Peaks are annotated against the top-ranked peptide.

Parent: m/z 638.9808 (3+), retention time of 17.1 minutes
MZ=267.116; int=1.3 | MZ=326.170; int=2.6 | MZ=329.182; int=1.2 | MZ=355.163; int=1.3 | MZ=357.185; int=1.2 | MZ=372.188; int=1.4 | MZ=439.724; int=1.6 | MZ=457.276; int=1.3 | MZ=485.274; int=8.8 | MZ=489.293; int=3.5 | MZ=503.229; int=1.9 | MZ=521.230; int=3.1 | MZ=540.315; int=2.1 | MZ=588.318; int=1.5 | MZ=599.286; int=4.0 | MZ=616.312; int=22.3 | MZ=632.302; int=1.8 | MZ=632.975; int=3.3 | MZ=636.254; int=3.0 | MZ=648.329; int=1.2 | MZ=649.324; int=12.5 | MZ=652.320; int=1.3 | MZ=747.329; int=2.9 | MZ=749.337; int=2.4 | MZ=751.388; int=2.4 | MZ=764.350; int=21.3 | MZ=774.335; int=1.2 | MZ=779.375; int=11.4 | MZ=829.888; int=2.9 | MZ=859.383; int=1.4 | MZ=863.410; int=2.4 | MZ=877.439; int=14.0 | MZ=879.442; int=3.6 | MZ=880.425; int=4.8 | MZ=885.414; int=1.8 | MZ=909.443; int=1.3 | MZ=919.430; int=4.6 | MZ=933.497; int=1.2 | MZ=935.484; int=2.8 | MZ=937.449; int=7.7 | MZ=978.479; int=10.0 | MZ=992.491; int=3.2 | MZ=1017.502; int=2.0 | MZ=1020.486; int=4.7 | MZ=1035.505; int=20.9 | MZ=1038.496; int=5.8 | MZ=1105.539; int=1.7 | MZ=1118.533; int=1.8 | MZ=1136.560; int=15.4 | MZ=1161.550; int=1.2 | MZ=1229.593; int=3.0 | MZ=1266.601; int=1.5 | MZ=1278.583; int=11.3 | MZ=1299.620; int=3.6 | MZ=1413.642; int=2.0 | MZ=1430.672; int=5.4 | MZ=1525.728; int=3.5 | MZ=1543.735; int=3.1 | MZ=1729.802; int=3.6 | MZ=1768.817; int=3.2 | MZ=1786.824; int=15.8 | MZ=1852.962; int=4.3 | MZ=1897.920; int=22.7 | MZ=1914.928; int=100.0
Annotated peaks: 489.293 -> y3 +WRK, 649.324 -> y4 +C(cam), 764.350 -> y5 +D, 877.439 -> y6 +L, 978.479 -> y7 +T, 1035.505 -> y8 +G, 1136.560 -> y9 +T, 1299.620 -> y10 +Y, 1430.672 -> y11 +M, 1543.735 -> y12 +I, 829.888 -> y13^2+ +D, 1729.802 -> y14 +A, 1786.824 -> y15 +G, 372.188 -> b4, 485.274 -> b5 +I, 616.312 -> b6 +M, 779.375 -> b7 +Y, 880.425 -> b8 +T, 937.449 -> b9 +G, 1038.496 -> b10 +T, 1266.601 -> b12 +LD, 1768.817 -> b15 +C(cam)WR, 632.302 -> y4-NH3, 747.329 -> y5-NH3, 1017.502 -> y8-H2O, 1118.533 -> y9-H2O, 1413.642 -> y11-NH3, 1525.728 -> y12-H2O, 885.414 -> y15-NH3^2+, 355.163 -> b4-NH3, 599.286 -> b6-NH3, 919.430 -> b9-H2O, 1020.486 -> b10-H2O, 457.276 -> a5, 588.318 -> a6, 632.975 -> prec-H2O^3+, 1914.928 -> prec
What it could be: {"KGADIMYTGTLDC(cam)WRK": "99%"}
Chemical formula: C83H131N23O25S2; Share of listed intensity explained: 79%; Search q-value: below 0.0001

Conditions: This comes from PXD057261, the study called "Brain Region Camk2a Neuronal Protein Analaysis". Species: Mus musculus. The sample: extract: BONCAT-labelled protein enrichment (DBCO beads). For digestion, trypsin was used. Run on timsTOF Pro.